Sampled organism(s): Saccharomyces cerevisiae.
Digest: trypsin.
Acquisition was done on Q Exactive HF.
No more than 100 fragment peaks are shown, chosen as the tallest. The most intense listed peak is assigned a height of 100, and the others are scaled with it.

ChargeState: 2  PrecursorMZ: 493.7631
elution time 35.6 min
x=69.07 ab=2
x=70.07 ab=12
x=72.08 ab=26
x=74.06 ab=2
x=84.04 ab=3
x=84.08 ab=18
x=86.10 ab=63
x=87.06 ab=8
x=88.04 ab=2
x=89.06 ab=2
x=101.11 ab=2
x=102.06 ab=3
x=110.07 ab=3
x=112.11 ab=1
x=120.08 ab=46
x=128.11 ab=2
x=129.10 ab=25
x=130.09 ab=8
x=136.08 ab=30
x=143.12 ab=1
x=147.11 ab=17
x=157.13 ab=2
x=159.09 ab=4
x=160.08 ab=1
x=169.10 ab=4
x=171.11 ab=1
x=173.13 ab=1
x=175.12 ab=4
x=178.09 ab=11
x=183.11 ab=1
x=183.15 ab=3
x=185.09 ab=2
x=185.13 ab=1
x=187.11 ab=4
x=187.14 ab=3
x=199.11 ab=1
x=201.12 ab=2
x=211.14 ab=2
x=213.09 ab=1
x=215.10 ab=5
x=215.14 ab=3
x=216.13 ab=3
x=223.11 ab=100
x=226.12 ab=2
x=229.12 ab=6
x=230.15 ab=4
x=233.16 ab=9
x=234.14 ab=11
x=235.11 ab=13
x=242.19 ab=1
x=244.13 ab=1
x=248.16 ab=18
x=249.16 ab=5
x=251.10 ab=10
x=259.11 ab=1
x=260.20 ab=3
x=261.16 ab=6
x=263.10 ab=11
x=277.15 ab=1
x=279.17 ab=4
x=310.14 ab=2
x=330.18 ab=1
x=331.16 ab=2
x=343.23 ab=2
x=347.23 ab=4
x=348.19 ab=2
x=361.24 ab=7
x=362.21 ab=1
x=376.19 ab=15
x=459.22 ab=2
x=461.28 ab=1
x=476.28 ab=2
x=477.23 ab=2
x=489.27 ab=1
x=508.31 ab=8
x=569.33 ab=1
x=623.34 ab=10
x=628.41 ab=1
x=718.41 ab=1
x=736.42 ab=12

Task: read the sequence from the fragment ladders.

Taking the precursor at m/z 493.7631 with its charge of 2+, we get a neutral mass of 985.512 Da.

y series, C-terminal end first, starting from the mass of water plus a proton (19.018):
y1 147.11: +128.09 = K
y2 248.16: +101.05 = T
y3 361.24: +113.08 = L/I
y4 508.31: +147.07 = F
y5 623.34: +115.03 = D
y6 736.42: +113.08 = L/I
From the final y ion to the full peptide (MH+): 250.10 = a gap consistent with S + Y

Reading, N- to C-terminus: [gap 250.10]LDFLTK (unresolved stretches are given as masses). Read L as L or I.

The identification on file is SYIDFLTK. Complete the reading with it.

250.10: SY, 250.095 by calculation
The peptide's calculated mass is 985.512 Da.

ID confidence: very strong, 99%
Explained peaks: a(2) 223.11, imm(L/I) 86.10, imm(F) 120.08, imm(Y) 136.08, y(1)-H2O 129.10, y(2) 248.16, imm(K-NH3) 84.08, y(1) 147.11, internal IDF 376.19, internal DF-CO 235.11, y(6) 736.42, internal DF 263.10, b(2) 251.10, y(5) 623.34, internal FL-CO 233.16, y(4) 508.31, y(1)-NH3 130.09, y(3) 361.24, internal FL 261.16, internal ID 229.12, internal YI-CO 249.16, y(2)-H2O 230.15, internal LT 215.14, internal LT-CO 187.14, internal ID-CO 201.12, imm(T) 74.06, imm(D) 88.04, imm(K) 101.11, internal DFLT 477.23, y(3)-H2O 343.23, internal IDFL 489.27, internal FLT 362.21, y(6)-H2O 718.41, internal YI 277.15